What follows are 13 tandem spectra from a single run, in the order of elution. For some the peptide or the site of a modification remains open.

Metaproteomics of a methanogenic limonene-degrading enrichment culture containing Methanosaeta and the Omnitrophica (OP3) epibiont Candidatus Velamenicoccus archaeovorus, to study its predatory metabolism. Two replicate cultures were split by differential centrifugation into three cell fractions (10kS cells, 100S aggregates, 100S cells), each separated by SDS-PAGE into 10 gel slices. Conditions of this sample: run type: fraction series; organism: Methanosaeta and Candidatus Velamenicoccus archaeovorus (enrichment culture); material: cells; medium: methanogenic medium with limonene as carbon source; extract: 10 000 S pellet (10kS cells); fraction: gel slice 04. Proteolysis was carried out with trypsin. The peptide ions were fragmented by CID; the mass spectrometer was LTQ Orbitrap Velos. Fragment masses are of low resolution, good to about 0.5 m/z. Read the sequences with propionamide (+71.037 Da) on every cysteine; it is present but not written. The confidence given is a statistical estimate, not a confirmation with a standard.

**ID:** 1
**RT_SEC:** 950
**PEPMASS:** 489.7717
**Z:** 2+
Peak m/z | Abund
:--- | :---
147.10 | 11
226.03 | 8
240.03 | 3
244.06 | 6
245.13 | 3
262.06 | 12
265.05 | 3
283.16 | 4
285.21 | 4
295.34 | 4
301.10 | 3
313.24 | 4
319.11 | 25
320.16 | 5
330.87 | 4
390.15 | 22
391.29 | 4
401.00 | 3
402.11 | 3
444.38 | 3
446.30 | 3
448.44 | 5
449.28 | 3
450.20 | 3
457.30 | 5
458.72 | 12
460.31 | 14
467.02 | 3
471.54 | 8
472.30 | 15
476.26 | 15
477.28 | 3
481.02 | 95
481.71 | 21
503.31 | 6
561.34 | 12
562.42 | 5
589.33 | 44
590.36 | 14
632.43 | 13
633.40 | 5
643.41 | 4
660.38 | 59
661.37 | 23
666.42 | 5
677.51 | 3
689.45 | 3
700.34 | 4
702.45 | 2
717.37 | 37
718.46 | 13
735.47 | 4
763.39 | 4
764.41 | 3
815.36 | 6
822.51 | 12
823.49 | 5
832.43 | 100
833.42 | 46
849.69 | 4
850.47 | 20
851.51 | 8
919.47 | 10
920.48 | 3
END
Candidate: RGVYLAGDK
Estimated confidence: 0.99
Fragment ions: 147.10 [y1+], 262.06 [y2+], 285.21 [a3+], 301.10 [y3-H2O+], 313.24 [b3+], 319.11 [y3+], 390.15 [y4+], 391.29 [y4+ isotope], 476.26 [b4+], 477.28 [b4+ isotope], 481.02 [p-H2O++], 481.71 [p-NH3++], 503.31 [y5+], 561.34 [a5+], 589.33 [b5+], 590.36 [b5+ isotope], 643.41 [b6-NH3+], 660.38 [b6+], 661.37 [b6+ isotope], 666.42 [y6+], 700.34 [b7-NH3+], 717.37 [b7+], 718.46 [b7+ isotope], 815.36 [b8-NH3+], 822.51 [y8+], 823.49 [y8+ isotope], 832.43 [b8+], 833.42 [b8+ isotope]

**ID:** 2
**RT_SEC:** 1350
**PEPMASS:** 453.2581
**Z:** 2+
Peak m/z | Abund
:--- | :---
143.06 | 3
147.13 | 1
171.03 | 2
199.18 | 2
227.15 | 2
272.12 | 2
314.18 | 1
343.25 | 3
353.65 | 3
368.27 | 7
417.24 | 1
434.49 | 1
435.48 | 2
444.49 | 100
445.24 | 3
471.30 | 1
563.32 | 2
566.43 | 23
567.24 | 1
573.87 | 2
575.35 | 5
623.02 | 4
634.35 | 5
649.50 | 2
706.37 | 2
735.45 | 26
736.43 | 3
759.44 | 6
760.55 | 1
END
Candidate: GITYQPVK
Estimated confidence: 0.98
Fragment ions: 143.06 [a2+], 147.13 [y1+], 171.03 [b2+], 343.25 [y3+], 368.27 [y6++], 417.24 [b4-H2O+], 444.49 [p-H2O++], 563.32 [b5+], 634.35 [y5+], 735.45 [y6+], 736.43 [y6+ isotope], 759.44 [b7+], 760.55 [b7+ isotope]

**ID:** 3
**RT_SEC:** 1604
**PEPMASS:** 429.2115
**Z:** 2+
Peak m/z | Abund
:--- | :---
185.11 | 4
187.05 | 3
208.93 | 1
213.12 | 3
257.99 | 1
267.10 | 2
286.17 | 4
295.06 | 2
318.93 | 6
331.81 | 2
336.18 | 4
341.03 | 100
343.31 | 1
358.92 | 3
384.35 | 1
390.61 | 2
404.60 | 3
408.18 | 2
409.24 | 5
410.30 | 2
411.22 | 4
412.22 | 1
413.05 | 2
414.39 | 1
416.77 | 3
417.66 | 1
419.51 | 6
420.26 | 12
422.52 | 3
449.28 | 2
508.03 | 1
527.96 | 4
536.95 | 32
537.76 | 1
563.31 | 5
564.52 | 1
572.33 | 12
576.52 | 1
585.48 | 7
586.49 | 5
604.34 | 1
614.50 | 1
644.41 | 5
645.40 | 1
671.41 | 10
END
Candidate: GEVYFSR
Estimated confidence: 0.80
Fragment ions: 187.05 [b2+], 286.17 [b3+], 336.18 [y5++], 409.24 [y3+], 410.30 [y3+ isotope], 420.26 [p-H2O++], 572.33 [y4+], 671.41 [y5+]

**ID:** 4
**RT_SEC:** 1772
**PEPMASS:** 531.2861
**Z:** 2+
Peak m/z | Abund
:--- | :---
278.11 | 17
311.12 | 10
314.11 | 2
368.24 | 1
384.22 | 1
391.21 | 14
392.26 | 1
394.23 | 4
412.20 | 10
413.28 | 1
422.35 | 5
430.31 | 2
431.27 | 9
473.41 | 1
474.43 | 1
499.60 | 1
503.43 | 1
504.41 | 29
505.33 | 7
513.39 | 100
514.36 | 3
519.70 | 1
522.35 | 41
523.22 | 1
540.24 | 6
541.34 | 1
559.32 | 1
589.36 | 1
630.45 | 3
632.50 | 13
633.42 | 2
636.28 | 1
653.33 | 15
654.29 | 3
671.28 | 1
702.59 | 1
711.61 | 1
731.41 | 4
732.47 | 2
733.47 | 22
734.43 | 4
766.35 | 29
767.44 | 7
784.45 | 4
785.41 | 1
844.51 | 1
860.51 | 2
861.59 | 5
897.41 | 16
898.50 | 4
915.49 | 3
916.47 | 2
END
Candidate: EAQTQLLMK
Estimated confidence: 0.99
Fragment ions: 278.11 [y2+], 311.12 [b3-H2O+], 391.21 [y3+], 392.26 [y3+ isotope], 412.20 [b4-H2O+], 422.35 [y7-H2O++], 431.27 [y7++], 504.41 [y4+], 505.33 [y4+ isotope], 522.35 [p-H2O++], 540.24 [b5-H2O+], 632.50 [y5+], 633.42 [y5+ isotope], 653.33 [b6-H2O+], 733.47 [y6+], 734.43 [y6+ isotope], 766.35 [b7-H2O+], 784.45 [b7+], 785.41 [b7+ isotope], 861.59 [y7+], 897.41 [b8-H2O+]

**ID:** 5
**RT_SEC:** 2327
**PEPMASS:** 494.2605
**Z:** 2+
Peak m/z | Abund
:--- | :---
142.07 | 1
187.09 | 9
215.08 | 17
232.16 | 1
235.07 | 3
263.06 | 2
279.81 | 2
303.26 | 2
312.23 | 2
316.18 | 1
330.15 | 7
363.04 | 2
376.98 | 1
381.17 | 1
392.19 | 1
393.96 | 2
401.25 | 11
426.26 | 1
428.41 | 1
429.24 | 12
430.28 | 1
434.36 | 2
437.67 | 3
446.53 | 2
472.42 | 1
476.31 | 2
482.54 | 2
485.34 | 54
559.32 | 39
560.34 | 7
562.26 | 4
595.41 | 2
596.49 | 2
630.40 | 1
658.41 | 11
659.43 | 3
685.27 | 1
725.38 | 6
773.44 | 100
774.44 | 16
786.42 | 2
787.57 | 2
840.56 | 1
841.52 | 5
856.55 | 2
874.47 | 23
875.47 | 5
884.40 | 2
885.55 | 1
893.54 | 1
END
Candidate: ITDVPWEK
Estimated confidence: 0.99
Fragment ions: 187.09 [a2+], 215.08 [b2+], 312.23 [b3-H2O+], 330.15 [b3+], 401.25 [a4+], 429.24 [b4+], 430.28 [b4+ isotope], 437.67 [y7++], 485.34 [p-H2O++], 559.32 [y4+], 560.34 [y4+ isotope], 658.41 [y5+], 659.43 [y5+ isotope], 773.44 [y6+], 774.44 [y6+ isotope], 841.52 [b7+], 856.55 [y7-H2O+], 874.47 [y7+], 875.47 [y7+ isotope]

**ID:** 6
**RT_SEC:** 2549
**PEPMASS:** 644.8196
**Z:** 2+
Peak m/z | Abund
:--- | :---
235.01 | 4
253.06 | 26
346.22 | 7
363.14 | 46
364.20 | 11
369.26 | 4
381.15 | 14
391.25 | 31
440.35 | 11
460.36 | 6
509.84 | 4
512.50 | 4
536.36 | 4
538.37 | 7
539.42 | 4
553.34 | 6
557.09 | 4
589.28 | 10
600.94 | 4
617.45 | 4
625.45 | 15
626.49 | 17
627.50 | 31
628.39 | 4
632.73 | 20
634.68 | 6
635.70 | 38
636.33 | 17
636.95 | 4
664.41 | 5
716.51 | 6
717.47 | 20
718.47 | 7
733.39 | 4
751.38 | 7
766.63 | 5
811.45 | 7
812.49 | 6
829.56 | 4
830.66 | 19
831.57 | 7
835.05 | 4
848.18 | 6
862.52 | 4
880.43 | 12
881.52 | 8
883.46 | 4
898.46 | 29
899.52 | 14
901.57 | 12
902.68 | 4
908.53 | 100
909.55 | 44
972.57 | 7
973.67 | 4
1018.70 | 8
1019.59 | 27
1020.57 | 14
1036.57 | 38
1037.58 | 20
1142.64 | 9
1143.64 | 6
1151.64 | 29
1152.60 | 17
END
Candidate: HDQPSVSFPFK
Estimated confidence: 0.99
Fragment ions: 235.01 [b2-H2O+], 253.06 [b2+], 363.14 [b3-H2O+], 381.15 [b3+], 391.25 [y3+], 460.36 [b4-H2O+], 538.37 [y4+], 625.45 [y5+], 635.70 [p-H2O++], 664.41 [b6+], 733.39 [b7-H2O+], 751.38 [b7+], 811.45 [y7+], 880.43 [b8-H2O+], 881.52 [b8-H2O+ isotope], 898.46 [b8+], 899.52 [b8+ isotope], 908.53 [y8+], 909.55 [y8+ isotope], 1019.59 [y9-NH3+], 1020.57 [y9-NH3+ isotope], 1036.57 [y9+], 1037.58 [y9+ isotope], 1142.64 [b10+], 1143.64 [b10+ isotope], 1151.64 [y10+], 1152.60 [y10+ isotope]

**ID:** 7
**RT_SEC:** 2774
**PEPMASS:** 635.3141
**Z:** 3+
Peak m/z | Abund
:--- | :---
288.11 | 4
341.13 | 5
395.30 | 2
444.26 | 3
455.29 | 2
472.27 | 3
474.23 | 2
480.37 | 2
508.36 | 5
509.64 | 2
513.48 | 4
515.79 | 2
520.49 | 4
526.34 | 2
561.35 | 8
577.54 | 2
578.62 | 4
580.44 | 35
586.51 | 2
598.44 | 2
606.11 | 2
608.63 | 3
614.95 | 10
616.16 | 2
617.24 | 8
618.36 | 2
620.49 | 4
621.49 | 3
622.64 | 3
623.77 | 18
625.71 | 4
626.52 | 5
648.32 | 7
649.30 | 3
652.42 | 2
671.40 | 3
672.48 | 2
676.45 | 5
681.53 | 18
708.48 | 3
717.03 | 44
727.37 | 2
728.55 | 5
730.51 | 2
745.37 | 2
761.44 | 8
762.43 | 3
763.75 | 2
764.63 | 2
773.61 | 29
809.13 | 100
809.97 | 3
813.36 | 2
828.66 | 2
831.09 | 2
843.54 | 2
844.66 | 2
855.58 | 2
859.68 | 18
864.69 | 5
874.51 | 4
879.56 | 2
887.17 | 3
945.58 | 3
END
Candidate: WTAIASDPDRDPLQYR
Estimated confidence: 0.99
Fragment ions: 288.11 [b2+], 341.13 [b3-H2O+], 472.27 [b4+], 561.35 [y4-H2O+], 580.44 [y9++], 614.95 [b11++], 676.45 [y5+], 681.53 [y11++], 717.03 [y12++], 745.37 [b7+], 773.61 [y13++], 809.13 [y14++], 859.68 [y15++]

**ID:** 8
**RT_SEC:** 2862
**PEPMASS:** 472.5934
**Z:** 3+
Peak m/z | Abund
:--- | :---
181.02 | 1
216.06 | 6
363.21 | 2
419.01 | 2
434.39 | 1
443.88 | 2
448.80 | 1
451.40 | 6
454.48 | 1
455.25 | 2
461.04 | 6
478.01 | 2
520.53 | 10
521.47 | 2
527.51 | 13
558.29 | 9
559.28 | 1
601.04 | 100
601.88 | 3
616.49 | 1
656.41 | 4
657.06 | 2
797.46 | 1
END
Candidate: SQFVSLVTHELR
Estimated confidence: 0.90
Fragment ions: 216.06 [b2+], 363.21 [b3+], 527.51 [y9++], 601.04 [y10++]

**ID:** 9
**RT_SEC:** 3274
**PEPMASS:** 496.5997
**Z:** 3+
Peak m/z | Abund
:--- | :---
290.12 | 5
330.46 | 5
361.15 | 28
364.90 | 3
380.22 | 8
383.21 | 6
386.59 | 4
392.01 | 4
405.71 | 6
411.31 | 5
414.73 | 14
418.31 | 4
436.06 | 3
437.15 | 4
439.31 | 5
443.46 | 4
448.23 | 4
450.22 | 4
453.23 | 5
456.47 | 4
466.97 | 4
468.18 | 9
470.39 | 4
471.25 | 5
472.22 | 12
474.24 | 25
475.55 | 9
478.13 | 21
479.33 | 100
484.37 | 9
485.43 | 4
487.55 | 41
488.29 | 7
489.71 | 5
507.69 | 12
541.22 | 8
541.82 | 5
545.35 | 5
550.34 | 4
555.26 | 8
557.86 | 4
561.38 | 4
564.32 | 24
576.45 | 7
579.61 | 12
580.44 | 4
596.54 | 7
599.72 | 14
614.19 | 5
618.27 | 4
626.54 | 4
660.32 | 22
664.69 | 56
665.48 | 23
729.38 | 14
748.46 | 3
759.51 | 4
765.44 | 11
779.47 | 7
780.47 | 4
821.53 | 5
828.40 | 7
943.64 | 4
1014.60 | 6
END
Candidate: LHTYTIVDAIADR
Estimated confidence: 0.99
Fragment ions: 290.12 [y2+], 361.15 [y3+], 380.22 [y7++], 414.73 [b7++], 472.22 [b8++], 474.24 [y4+], 487.55 [y9++], 507.69 [b9++], 545.35 [y5+], 555.26 [b10-H2O++], 564.32 [b10++], 599.72 [b11++], 660.32 [y6+], 729.38 [b6+], 759.51 [y7+], 828.40 [b7+], 1014.60 [b9+]

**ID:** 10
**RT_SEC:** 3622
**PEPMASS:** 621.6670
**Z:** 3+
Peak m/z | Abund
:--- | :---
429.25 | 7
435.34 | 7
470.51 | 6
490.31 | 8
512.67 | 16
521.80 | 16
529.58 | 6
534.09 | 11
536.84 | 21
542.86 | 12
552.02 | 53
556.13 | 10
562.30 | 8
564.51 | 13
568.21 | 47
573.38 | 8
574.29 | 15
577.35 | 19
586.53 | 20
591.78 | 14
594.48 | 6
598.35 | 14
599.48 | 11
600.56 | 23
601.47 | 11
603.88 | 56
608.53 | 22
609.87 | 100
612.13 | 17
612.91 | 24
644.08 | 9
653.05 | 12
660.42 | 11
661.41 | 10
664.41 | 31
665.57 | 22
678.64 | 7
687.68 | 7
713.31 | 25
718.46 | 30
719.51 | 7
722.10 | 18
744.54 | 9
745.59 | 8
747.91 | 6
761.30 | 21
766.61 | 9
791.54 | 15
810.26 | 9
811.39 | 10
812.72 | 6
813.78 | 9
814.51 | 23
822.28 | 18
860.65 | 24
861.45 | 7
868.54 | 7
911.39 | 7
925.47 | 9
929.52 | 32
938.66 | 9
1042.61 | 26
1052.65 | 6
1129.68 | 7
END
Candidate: GYSLINLPSTVTQNDLK
Estimated confidence: 0.90
Fragment ions: 552.02 [y10++], 564.51 [b11-H2O++], 573.38 [b11++], 608.53 [y11++], 718.46 [y6+], 719.51 [y6+ isotope], 722.10 [y13++], 761.30 [b7+], 822.28 [y15++]

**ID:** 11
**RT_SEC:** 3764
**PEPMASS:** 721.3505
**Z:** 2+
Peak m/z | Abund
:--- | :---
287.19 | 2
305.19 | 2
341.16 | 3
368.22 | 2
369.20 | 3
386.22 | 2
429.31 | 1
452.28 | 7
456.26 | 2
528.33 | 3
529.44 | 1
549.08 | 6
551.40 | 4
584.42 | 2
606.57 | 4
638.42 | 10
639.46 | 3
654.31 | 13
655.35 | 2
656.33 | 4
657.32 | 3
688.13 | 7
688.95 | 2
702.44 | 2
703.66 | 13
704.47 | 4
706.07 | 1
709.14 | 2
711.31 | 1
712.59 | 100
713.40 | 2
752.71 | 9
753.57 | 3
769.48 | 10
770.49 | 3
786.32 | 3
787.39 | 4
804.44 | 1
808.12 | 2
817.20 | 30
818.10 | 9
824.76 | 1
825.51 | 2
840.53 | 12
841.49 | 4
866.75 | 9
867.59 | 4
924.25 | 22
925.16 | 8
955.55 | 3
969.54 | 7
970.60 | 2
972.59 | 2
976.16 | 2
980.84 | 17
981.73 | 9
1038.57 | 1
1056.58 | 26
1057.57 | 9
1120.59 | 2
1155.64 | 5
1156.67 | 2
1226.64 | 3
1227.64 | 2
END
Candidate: QSAVSEAMSVFTGK
Estimated confidence: 0.99
Fragment ions: 305.19 [y3+], 368.22 [b4-H2O+], 369.20 [b4-NH3+], 386.22 [b4+], 452.28 [y4+], 456.26 [b5-NH3+], 551.40 [y5+], 638.42 [y6+], 639.46 [y6+ isotope], 656.33 [b7-NH3+], 712.59 [p-H2O++], 769.48 [y7+], 770.49 [y7+ isotope], 786.32 [b8-H2O+], 787.39 [b8-NH3+], 804.44 [b8+], 840.53 [y8+], 841.49 [y8+ isotope], 969.54 [y9+], 970.60 [y9+ isotope], 1038.57 [y10-H2O+], 1056.58 [y10+], 1057.57 [y10+ isotope], 1120.59 [b11-NH3+], 1155.64 [y11+], 1156.67 [y11+ isotope], 1226.64 [y12+], 1227.64 [y12+ isotope]

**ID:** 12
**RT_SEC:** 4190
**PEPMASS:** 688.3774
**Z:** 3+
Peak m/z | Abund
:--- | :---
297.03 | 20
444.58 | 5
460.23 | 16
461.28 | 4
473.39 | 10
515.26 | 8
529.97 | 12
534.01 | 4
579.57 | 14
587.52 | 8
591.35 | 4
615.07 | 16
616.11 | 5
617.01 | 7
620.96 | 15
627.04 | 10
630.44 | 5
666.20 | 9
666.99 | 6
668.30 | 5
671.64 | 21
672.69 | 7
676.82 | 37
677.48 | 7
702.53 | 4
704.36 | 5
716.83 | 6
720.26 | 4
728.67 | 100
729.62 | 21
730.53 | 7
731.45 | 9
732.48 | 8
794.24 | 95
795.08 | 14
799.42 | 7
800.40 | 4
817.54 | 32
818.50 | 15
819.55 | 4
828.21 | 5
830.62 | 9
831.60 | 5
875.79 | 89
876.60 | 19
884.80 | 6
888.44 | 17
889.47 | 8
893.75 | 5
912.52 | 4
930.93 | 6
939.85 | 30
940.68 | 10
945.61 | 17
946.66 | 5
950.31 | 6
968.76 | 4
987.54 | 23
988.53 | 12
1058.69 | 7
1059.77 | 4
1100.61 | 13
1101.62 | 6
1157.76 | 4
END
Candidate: QGQYMNLAVLKDDLTLIK
Estimated confidence: 0.99
Fragment ions: 297.03 [b3-NH3+], 460.23 [b4-NH3+], 461.28 [b4-NH3+ isotope], 473.39 [y8++], 529.97 [y9++ or y14+++], 579.57 [y10++], 587.52 [y5+], 615.07 [y11++ or b11-H2O++], 627.04 [y16+++], 671.64 [y12++], 702.53 [y6+], 704.36 [b6-H2O+], 728.67 [y13++], 794.24 [y14++], 799.42 [y7-H2O+], 817.54 [y7+], 818.50 [y7+ isotope], 875.79 [y15++], 888.44 [b8-H2O+], 889.47 [b8-H2O+ isotope], 939.85 [y16++], 945.61 [y8+], 946.66 [y8+ isotope], 987.54 [b9-H2O+], 988.53 [b9-H2O+ isotope], 1058.69 [y9+], 1059.77 [y9+ isotope], 1100.61 [b10-H2O+], 1101.62 [b10-H2O+ isotope], 1157.76 [y10+]

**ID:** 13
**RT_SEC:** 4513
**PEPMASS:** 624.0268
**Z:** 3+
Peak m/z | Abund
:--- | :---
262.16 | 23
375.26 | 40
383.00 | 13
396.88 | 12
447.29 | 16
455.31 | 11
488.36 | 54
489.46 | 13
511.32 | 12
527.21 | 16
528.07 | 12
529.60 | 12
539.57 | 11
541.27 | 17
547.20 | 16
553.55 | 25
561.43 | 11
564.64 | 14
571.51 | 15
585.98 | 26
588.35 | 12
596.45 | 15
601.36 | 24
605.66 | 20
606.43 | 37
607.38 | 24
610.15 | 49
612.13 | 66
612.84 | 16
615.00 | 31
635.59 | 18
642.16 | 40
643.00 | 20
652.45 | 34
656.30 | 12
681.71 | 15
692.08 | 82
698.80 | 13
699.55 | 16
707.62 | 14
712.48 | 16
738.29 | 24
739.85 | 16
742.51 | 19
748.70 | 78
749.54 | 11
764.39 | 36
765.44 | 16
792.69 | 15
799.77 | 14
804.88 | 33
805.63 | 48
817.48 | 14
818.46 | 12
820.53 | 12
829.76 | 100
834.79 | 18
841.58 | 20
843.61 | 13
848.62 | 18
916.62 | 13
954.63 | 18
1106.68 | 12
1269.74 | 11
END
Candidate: IVPQTLPDLEYLLLSR
Estimated confidence: 0.99
Fragment ions: 262.16 [y2+], 375.26 [y3+], 447.29 [y7++], 488.36 [y4+], 511.32 [a5+], 561.43 [y9++], 601.36 [y5+], 610.15 [y10++], 635.59 [b11++], 652.45 [b6+], 692.08 [b12++], 748.70 [b13++], 764.39 [y6+], 765.44 [y6+ isotope], 804.88 [b14++], 829.76 [y14++], 848.62 [b15++], 1106.68 [b10+], 1269.74 [b11+]